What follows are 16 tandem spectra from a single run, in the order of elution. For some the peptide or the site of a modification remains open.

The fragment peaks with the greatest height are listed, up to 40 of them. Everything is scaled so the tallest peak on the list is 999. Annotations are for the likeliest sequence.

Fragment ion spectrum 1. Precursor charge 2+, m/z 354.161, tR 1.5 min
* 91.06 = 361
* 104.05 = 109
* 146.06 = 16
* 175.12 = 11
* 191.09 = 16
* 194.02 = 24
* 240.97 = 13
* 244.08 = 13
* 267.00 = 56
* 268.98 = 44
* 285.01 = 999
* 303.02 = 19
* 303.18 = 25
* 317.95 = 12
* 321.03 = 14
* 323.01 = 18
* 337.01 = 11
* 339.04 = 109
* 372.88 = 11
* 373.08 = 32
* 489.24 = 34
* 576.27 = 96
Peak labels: no assignments
What it could be: unassigned

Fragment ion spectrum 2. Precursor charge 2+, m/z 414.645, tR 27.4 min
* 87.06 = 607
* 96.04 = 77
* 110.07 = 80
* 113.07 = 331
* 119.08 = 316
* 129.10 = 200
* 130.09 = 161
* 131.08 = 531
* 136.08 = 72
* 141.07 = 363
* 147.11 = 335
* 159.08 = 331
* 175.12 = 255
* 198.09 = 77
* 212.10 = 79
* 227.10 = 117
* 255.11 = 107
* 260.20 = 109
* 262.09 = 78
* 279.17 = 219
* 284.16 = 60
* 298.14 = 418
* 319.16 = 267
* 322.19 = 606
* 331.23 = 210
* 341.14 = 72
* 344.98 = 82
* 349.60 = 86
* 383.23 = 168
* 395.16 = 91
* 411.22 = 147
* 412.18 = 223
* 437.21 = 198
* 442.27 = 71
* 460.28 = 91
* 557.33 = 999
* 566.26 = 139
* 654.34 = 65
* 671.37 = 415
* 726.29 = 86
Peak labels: no assignments
What it could be: unidentified

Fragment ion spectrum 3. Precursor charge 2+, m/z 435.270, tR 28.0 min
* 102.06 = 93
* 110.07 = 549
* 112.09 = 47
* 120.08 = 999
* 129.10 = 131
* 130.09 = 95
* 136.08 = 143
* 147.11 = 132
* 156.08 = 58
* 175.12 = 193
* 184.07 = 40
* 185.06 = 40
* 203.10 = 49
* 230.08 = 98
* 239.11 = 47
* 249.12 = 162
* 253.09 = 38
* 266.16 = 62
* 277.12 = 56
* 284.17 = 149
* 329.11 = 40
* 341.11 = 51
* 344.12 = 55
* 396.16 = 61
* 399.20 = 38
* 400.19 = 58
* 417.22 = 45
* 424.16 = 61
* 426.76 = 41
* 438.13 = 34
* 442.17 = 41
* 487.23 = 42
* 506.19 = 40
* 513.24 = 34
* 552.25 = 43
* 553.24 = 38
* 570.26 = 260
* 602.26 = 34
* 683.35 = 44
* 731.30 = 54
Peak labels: no assignments
What it could be: unidentified

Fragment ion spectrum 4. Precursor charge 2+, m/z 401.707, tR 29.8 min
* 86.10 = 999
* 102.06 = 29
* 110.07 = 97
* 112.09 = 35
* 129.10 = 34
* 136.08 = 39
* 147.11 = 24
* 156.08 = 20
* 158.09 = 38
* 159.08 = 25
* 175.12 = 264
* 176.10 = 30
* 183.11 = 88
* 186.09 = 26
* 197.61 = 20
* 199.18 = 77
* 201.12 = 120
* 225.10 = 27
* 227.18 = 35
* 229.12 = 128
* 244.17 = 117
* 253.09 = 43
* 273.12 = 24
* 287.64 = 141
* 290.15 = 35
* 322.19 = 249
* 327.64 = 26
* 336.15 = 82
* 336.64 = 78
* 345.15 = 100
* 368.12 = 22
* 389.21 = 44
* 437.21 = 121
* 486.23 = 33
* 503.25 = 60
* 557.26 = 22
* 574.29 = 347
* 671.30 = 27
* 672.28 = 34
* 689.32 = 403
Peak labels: 175.12 [y1]; 290.15 [y2]; 389.21 [y3]; 503.25 [y4]; 574.29 [y5]; 689.32 [y6]; 229.12 [b2]; 158.09 [y1-NH3]; 273.12 [y2-NH3]; 486.23 [y4-NH3]; 557.26 [y5-NH3]; 672.28 [y6-NH3]; 201.12 [a2]; 186.09 [AN internal]; 86.10 [immonium L/I]; 112.09 [immonium R-NH3]
What it could be:
1) LDANVDR	high, 98%
Formula: C32H55N11O13 | Monoisotopic mass: 801.3981 Da | Intensity explained: 63%

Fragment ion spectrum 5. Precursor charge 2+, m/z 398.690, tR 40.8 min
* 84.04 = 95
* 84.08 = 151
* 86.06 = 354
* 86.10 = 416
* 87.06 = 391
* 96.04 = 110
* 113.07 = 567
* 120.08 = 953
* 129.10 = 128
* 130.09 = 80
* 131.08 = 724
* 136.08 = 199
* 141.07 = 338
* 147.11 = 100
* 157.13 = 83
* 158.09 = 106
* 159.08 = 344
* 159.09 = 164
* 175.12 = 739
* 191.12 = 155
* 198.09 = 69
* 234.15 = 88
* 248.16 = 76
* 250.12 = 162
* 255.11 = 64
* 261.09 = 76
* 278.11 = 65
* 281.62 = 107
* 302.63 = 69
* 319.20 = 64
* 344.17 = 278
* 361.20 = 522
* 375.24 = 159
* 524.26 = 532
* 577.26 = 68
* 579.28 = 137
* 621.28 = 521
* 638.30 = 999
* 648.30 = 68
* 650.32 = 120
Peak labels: no assignments
What it could be: unidentified

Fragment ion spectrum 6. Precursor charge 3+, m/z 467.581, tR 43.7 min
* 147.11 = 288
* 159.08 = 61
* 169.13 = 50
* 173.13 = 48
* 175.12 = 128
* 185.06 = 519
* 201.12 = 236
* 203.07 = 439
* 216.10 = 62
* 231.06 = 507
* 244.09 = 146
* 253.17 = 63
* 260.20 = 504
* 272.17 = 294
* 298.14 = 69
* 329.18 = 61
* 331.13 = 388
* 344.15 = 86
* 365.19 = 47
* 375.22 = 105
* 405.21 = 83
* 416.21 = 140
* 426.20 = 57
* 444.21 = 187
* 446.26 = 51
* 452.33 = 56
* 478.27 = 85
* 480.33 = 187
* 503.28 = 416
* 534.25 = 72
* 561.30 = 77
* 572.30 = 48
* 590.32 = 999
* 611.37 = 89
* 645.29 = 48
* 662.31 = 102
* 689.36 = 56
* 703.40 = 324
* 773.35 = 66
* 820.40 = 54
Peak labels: 175.12 [y1]; 405.21 [y3]; 534.25 [y4]; 662.31 [y5]; 480.33 [b4]; 611.37 [b5]; 645.29 [y5-NH3]; 773.35 [y6-NH3]; 253.17 [b2-NH3]; 452.33 [a4]
What it could be:
1) IRPLMQQETER	fairly high, 90%
Formula: C58H101N19O19S | Monoisotopic mass: 1399.7242 Da | Intensity explained: 12%
Probably co-isolated: DDLSGADIK, charge 2, m/z 467.23; its peaks: 147.11 [y1]; 231.06 [b2]; 260.20 [y2]; 344.15 [b3]; 375.22 [y3]; 446.26 [y4]; 503.28 [y5]; 590.32 [y6]; 703.40 [y7]

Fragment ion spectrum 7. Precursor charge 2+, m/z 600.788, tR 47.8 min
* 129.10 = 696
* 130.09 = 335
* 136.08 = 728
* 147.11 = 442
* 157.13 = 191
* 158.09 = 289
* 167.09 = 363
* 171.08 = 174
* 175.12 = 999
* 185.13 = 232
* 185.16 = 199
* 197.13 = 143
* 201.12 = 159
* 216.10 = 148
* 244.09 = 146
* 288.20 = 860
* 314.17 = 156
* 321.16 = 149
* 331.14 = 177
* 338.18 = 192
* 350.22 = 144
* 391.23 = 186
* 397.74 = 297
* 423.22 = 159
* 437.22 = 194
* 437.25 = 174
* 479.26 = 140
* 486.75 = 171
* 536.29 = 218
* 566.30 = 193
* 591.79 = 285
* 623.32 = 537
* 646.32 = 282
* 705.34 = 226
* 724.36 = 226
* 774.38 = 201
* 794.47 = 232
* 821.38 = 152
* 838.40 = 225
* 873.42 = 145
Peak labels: no assignments
What it could be: no peptide assigned

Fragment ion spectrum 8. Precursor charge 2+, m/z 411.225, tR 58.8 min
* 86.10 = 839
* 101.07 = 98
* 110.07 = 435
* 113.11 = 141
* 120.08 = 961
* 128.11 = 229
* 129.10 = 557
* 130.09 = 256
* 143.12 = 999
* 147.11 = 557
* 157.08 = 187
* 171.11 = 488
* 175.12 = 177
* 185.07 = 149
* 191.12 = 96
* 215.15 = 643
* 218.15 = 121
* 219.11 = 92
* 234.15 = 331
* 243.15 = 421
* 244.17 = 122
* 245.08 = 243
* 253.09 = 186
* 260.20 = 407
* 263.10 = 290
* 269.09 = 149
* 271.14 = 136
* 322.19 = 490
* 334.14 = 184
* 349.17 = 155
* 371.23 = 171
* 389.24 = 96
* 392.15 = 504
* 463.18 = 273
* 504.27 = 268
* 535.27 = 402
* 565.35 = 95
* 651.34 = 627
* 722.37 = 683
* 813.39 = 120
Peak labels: 147.11 [y1]; 260.20 [y2]; 389.24 [y3]; 504.27 [y4]; 651.34 [y5]; 722.37 [y6]; 171.11 [b2]; 129.10 [y1-H2O]; 130.09 [y1-NH3]; 371.23 [y3-H2O]; 143.12 [a2]; 191.12 [AF-CO internal]; 219.11 [AF internal]; 245.08 [DE internal]; 263.10 [FD internal]; 334.14 [AFD internal]; 392.15 [FDE internal]; 463.18 [AFDE internal]; 86.10 [immonium L/I]; 120.08 [immonium F]
What it could be:
1) VAFDEIK	high, 99%
Formula: C38H60N8O12 | Monoisotopic mass: 820.4331 Da | Intensity explained: 64% | Species: Bombyx mori

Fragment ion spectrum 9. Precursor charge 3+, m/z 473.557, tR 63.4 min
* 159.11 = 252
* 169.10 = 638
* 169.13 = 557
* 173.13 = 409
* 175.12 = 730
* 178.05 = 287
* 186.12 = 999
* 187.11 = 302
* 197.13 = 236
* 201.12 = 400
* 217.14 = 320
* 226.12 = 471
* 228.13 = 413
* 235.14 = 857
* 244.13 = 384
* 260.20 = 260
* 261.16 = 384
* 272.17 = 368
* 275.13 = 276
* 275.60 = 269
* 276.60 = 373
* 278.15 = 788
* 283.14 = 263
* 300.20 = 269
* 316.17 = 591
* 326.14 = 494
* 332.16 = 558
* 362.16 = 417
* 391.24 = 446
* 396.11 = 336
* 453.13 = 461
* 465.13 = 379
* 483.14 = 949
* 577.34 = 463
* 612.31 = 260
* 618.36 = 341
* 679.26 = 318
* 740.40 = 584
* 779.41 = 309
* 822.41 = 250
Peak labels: no assignments
What it could be: not identified

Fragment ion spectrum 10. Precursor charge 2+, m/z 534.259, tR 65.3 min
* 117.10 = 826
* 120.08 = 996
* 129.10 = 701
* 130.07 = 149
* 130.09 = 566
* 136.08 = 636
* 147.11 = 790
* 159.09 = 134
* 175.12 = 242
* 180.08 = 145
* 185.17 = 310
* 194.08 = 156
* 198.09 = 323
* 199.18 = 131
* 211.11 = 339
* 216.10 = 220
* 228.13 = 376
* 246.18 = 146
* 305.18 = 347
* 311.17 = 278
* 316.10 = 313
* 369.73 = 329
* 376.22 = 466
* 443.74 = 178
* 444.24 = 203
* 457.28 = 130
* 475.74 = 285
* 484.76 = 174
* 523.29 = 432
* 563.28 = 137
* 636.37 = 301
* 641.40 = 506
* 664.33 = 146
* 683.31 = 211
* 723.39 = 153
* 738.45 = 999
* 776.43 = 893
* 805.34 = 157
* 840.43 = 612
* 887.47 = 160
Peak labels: no assignments
What it could be: no peptide assigned
Several fragments fit a peptide of similar m/z: VQGM[+15.9949]LFAGTK, charge 2, m/z 534.28; its peaks: 147.11 [y1]; 228.13 [b2]; 305.18 [y3]; 376.22 [y4]; 523.29 [y5]; 636.37 [y6]; 840.43 [y8]

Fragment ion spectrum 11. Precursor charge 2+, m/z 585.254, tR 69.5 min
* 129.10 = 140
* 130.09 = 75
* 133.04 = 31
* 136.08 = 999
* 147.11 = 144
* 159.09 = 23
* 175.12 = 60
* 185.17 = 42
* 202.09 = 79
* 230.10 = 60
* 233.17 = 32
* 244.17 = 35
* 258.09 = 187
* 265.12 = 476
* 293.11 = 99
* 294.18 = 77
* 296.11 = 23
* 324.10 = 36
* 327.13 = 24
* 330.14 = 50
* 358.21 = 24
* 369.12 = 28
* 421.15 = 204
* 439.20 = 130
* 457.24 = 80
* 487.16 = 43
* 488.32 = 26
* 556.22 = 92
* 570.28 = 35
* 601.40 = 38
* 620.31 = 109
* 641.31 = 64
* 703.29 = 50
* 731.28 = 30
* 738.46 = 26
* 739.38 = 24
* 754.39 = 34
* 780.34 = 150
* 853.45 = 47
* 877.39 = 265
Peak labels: 147.11 [y1]; 294.18 [y2]; 457.24 [y3]; 620.31 [y4]; 780.34 [y5]; 877.39 [y6]; 439.20 [y6 2+]; 293.11 [b2]; 129.10 [y1-H2O]; 130.09 [y1-NH3]; 265.12 [a2]; 230.10 [PC[+57.0215]-CO internal]; 258.09 [PC[+57.0215] internal]; 296.11 [C[+57.0215]Y-CO internal]; 324.10 [C[+57.0215]Y internal]; 327.13 [YY internal]; 421.15 [PC[+57.0215]Y internal]; 487.16 [C[+57.0215]YY internal]; 731.28 [PC[+57.0215]YYF internal]; 133.04 [immonium C(cam)]; 136.08 [immonium Y]
What it could be:
1) YEPC[+57.0215]YYFK	high, 98%
Formula: C57H72N10O15S | Monoisotopic mass: 1168.4899 Da | Intensity explained: 81% | Species: Bombyx mori

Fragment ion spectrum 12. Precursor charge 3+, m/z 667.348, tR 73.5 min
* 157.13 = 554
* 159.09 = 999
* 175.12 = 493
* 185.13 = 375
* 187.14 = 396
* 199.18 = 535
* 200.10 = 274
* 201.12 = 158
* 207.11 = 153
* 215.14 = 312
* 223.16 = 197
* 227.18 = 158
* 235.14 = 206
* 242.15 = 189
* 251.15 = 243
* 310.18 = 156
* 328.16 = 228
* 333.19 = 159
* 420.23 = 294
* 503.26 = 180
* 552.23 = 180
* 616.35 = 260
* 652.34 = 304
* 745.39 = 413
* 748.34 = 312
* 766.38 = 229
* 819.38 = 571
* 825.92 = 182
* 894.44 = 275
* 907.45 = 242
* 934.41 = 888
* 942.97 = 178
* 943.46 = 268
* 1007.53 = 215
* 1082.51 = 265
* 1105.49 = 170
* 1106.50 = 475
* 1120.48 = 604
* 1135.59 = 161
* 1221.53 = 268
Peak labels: 175.12 [y1]; 503.26 [y4]; 616.35 [y5]; 745.39 [y6]
What it could be:
1) KLQAELEDTNIELEAQR	medium, 80%

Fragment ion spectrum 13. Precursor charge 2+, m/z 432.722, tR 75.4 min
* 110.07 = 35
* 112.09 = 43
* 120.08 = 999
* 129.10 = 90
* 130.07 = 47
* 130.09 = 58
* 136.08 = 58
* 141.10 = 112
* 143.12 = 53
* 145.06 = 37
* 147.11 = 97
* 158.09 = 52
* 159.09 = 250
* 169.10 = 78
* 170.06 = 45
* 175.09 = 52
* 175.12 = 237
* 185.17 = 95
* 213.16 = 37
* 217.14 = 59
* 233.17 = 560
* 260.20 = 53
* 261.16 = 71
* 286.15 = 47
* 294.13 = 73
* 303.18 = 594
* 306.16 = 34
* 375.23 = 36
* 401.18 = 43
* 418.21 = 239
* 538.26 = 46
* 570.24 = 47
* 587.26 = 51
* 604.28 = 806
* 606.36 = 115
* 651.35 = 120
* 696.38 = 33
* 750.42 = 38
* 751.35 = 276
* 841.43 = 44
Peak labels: 175.12 [y1]; 303.18 [y3]; 418.21 [y4]; 604.28 [y5]; 751.35 [y6]; 261.16 [b2]; 158.09 [y1-NH3]; 286.15 [y3-NH3]; 401.18 [y4-NH3]; 587.26 [y5-NH3]; 294.13 [y5-NH3 2+]; 233.17 [a2]; 112.09 [immonium R-NH3]; 120.08 [immonium F]; 159.09 [immonium W]
What it could be:
1) LFWDGAR	fairly high, 95%
Formula: C41H57N11O10 | Monoisotopic mass: 863.4290 Da | Intensity explained: 74%

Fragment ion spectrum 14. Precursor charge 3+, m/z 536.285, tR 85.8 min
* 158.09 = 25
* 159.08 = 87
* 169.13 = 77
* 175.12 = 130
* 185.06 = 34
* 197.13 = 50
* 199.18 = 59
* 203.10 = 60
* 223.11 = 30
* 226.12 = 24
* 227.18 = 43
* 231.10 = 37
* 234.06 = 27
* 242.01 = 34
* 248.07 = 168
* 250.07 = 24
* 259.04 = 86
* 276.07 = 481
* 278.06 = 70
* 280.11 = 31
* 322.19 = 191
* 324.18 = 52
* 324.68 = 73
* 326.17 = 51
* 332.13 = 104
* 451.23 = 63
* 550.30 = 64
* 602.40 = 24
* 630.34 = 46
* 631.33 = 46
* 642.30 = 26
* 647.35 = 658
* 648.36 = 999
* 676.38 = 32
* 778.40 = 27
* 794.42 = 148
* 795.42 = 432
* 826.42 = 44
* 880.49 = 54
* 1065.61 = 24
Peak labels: 175.12 [y1]; 602.40 [y5]; 880.49 [y7]; 231.10 [b2]; 158.09 [y1-NH3]; 203.10 [a2]
What it could be:
1) TESPQAIYDSLVKR	low, 40%
Probably co-isolated: DC[+57.0215]FPVEFR, charge 2, m/z 535.24; its peaks: 276.07 [b2]; 322.19 [y2]; 451.23 [y3]; 550.30 [y4]; 647.35 [y5]; 794.42 [y6]

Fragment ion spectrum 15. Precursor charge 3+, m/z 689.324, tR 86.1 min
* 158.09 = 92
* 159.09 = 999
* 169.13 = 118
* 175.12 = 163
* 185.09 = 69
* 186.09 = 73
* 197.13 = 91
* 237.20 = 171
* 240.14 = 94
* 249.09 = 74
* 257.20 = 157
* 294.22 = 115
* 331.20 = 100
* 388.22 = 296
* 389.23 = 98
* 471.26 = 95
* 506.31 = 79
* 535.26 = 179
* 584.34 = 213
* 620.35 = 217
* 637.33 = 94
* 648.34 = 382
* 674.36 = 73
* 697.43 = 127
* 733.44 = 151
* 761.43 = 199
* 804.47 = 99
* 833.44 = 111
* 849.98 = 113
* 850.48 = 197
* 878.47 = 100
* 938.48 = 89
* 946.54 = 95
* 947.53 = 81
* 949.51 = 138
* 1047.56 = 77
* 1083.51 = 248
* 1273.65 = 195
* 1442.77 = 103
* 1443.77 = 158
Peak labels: no assignments
What it could be: no peptide assigned

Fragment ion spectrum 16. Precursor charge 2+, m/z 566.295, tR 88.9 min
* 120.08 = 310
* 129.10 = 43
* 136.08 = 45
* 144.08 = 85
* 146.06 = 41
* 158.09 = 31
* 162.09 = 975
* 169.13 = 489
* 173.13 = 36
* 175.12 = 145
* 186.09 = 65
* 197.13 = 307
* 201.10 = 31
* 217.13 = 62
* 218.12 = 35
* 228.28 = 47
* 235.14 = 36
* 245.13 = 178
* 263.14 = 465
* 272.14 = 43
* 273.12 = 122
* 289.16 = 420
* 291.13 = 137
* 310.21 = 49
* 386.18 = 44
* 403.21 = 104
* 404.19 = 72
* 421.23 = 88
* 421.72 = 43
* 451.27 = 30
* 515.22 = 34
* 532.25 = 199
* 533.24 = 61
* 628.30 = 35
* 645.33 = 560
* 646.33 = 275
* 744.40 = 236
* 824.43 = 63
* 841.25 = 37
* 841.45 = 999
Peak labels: 175.12 [y1]; 289.16 [y3]; 403.21 [y4]; 532.25 [y5]; 645.33 [y6]; 245.13 [b2]; 158.09 [y1-NH3]; 272.14 [y3-NH3]; 386.18 [y4-NH3]; 515.22 [y5-NH3]; 628.30 [y6-NH3]
What it could be:
1) MLELLENGGR	fairly high, 95%
Formula: C47H82N14O16S | Monoisotopic mass: 1130.5754 Da | Intensity explained: 25%

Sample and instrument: Sample organism: Bombyx mori. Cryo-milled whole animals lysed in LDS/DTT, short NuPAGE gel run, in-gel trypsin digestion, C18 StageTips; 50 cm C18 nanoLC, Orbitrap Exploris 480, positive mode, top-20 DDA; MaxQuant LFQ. Conditions of this sample: material: whole animal; time: egg, freshly laid (white); stage: egg. Proteins were cut into peptides with trypsin. Instrument = Orbitrap Exploris 480; fragmentation = HCD.